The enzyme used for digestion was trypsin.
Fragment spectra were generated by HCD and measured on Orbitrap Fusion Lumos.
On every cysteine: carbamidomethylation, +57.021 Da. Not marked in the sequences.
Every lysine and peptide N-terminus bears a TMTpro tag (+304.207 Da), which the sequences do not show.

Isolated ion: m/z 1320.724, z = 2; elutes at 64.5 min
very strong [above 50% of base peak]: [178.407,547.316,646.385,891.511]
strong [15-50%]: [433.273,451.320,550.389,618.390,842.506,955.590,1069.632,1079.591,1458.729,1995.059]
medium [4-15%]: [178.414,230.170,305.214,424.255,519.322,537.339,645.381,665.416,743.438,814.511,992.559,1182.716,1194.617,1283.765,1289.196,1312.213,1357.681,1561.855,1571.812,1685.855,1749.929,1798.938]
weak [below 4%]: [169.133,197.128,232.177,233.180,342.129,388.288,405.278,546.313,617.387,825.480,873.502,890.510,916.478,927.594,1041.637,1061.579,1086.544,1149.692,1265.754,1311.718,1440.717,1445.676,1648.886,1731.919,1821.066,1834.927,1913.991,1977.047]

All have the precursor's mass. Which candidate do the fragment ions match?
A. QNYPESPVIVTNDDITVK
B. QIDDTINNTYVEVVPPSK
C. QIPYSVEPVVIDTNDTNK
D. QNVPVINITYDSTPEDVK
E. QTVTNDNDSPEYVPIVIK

QNVPVINITYDSTPEDVK, choice D. b and y ion matches: 4 for A, 2 for B, 4 for C, 25 for D and 2 for E.

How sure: 0.99
Explained peaks:
  169.133 VP-CO internal
  197.128 VP internal
  305.214 whole tag
  342.129 PED internal
  405.278 a1
  424.255 PVIN internal
  433.273 b1
  451.320 y1
  519.322 a2
  537.339 PVINI internal
  547.316 b2
  550.389 y2
  618.390 a3
  646.385 b3
  665.416 y3
  743.438 b4
  814.511 a5
  825.480 b5-NH3
  842.506 b5
  873.502 y5-H2O
  891.511 y5
  927.594 a6
  955.590 b6
  992.559 y6
  1041.637 a7
  1061.579 y7-H2O
  1069.632 b7
  1079.591 y7
  1182.716 b8
  1194.617 y8
  1265.754 b9-H2O
  1283.765 b9
  1311.718 prec-H2O++
  1312.213 prec-NH3++
  1357.681 y9
  1440.717 y10-H2O
  1458.729 y10
  1561.855 b11
  1571.812 y11
  1648.886 b12
  1685.855 y12
  1731.919 b13-H2O
  1749.929 b13
  1798.938 y13
  1977.047 y15-H2O
  1995.059 y15